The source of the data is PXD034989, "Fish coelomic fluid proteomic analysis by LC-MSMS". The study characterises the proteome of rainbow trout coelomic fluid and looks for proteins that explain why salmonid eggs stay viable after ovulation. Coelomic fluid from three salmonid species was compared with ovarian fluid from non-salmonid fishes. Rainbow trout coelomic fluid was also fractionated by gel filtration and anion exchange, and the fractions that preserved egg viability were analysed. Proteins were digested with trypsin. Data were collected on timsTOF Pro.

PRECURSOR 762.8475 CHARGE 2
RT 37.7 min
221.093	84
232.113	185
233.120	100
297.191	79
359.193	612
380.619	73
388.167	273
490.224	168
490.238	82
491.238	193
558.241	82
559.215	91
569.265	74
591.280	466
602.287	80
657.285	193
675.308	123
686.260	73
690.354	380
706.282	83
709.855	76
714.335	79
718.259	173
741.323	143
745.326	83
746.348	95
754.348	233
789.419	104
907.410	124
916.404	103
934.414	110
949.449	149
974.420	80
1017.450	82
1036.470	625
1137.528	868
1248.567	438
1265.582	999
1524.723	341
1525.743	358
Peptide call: C[+57.0215]VQTSC[+57.0215]VVTMPDK (99%)
Bonds covered: 9 of 12
Explained peaks:
| m/z | ion |
|---|---|
| 359.193 | y3 |
| 490.238 | y4 |
| 591.280 | y5 |
| 690.354 | y6 |
| 789.419 | y7 |
| 949.449 | y8 |
| 1036.470 | y9 |
| 1137.528 | y10 |
| 569.265 | y10++ |
| 1265.582 | y11 |
| 388.167 | b3 |
| 934.414 | b8 |
| 1248.567 | y11-NH3 |
| 558.241 | b5-H2O |
| 559.215 | b5-NH3 |
| 718.259 | b6-H2O |
| 916.404 | b8-H2O |
| 1017.450 | b9-H2O |
| 232.113 | a2 |
| 754.348 | p-NH3++ |